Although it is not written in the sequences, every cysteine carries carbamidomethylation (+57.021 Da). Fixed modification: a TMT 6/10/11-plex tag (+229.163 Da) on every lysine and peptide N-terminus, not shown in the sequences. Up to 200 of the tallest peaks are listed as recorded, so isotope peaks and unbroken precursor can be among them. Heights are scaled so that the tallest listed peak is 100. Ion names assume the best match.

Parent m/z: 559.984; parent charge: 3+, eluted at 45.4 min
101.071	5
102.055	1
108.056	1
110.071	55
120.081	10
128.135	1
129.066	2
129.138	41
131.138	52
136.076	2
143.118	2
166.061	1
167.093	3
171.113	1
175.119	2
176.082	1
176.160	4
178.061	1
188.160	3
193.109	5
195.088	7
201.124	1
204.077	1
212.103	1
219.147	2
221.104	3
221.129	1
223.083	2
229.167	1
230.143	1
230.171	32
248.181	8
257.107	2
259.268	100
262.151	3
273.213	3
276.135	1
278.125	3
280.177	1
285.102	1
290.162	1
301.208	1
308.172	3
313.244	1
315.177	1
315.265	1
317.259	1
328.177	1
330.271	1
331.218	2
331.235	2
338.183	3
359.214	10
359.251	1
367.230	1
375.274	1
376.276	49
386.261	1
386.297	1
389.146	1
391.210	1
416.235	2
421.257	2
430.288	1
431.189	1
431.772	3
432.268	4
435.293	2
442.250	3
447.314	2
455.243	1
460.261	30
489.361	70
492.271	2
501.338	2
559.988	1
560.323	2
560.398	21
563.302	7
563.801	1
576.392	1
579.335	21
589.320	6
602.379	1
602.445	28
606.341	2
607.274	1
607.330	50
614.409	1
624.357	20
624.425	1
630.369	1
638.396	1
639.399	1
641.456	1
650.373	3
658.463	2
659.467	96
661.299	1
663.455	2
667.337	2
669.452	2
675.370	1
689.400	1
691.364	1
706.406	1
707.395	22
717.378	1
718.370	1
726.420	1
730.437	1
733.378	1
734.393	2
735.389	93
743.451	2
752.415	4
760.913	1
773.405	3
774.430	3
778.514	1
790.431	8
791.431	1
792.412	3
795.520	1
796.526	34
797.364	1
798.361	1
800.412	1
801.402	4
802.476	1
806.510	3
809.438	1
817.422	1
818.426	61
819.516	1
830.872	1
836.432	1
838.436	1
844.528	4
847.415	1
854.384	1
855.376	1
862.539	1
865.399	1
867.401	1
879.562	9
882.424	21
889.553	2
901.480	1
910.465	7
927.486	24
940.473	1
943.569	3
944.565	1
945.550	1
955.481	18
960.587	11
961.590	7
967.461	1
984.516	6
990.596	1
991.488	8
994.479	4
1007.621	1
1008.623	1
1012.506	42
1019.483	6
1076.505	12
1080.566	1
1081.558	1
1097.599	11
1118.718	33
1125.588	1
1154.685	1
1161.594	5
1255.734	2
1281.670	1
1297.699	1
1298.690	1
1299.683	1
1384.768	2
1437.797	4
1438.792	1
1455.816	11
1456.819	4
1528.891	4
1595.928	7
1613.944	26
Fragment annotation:
- y1, 376.276
- y2, 489.361
- y3, 602.445
- y4, 659.467
- y5, 796.526
- y6, 943.569
- b1, 359.214
- b2, 460.261
- b3, 607.330
- b4, 735.389
- b5, 882.424
- b6, 1019.483
- b7, 1076.505
- y1-NH3, 359.251
- y4-H2O, 641.456
- y6-CH4SO, 879.562
- y7-CH4SO, 1007.621
- y8-CH4SO, 1154.685
- y9-CH4SO, 1255.734
- b2-H2O, 442.250
- b3-H2O, 589.320
- b4-H2O, 717.378
- b5-CH4SO, 818.426
- b5-NH3, 865.399
- b6-CH4SO, 955.481
- b7-CH4SO, 1012.506
- b8-CH4SO, 1125.588
- a1, 331.218
- a2, 432.268
- a3, 579.335
- a4, 707.395
- a6, 991.488
- precursor 3+, 559.988
- internal GI-CO, 143.118
- internal HG-CO, 167.093
- internal GI, 171.113
- internal HG, 195.088
- internal M[Oxidation]H-CO, 257.107
- internal FQ, 276.135
- internal M[Oxidation]H, 285.102
- internal HGI, 308.172
- internal HGIL, 421.257
- imm. Q, 101.071
- imm. E, 102.055
- imm. H, 110.071
- imm. F, 120.081
- whole tag, 230.171
- reporter, 128.135
- reporter, 129.138
- reporter, 131.138
- precursor 3+ isotope, 560.323
- y6 isotope, 944.565
- y7-CH4SO isotope, 1008.623
Possible peptides:
- ETFQM[Oxidation]HGILK 99%
Chemical formula: C70[13C]8H126N16[15N]2O20S | Theoretical neutral mass: 1676.9326 Da | Backbone bonds with an ion: 9 of 9 | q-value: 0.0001 | Species: Bacillus subtilis

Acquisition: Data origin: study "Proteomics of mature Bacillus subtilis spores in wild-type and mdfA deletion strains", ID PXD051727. Source organism: Bacillus subtilis PY79. Recorded for this sample: strain: PY79; material: mature spores; extract: high pH reversed-phase peptide fraction; fraction: 5. Cleaved with trypsin. Data were collected on Orbitrap Fusion.